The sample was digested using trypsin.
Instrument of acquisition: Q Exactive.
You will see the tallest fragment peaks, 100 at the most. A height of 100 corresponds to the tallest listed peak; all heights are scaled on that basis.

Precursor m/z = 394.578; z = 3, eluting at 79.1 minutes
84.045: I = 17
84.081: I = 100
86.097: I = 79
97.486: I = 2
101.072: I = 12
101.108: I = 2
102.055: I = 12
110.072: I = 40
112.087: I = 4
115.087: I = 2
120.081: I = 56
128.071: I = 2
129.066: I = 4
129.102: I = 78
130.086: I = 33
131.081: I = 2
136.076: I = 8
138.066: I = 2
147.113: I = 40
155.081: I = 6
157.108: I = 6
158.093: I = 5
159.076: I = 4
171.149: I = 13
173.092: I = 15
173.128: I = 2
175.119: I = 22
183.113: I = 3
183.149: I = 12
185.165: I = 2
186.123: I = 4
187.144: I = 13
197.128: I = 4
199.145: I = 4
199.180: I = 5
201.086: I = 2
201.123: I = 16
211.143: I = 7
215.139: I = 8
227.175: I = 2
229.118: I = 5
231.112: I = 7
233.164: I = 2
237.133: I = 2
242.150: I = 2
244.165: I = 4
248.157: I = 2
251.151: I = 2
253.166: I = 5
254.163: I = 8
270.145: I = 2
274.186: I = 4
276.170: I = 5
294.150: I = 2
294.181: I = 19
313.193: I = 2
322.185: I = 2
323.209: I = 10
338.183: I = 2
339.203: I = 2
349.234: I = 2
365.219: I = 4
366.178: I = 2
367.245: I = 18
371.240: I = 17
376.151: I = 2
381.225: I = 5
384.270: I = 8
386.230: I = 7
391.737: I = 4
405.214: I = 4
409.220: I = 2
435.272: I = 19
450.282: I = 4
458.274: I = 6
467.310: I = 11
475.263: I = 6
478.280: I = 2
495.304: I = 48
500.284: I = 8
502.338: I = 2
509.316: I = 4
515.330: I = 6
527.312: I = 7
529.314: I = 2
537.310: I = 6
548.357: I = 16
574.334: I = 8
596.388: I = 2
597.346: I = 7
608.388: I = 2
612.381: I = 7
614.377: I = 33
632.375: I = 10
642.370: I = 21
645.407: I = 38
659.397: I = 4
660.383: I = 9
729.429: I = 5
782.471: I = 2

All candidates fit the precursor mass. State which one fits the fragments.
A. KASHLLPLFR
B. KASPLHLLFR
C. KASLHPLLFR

C
b and y ions matched: 7 for A, 5 for B and 10 for C.

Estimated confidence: very high
Ion assignments:
84.081,imm K-17
86.097,imm L/I
101.108,a1
110.072,imm H
112.087,imm R-17
120.081,imm F
157.108,y1-18
158.093,y1-17
175.119,y1
183.113,b2-17
270.145,b3-17
322.185,y2
323.209,y5^2
338.183,int(SLH)
365.219,b7-18^2
391.737,y6^2
409.220,int(ASLH)
435.272,y3
495.304,b9-18^2
509.316,a5
527.312,y9^2
537.310,b5
548.357,y4
645.407,y5
729.429,b7-18
782.471,y6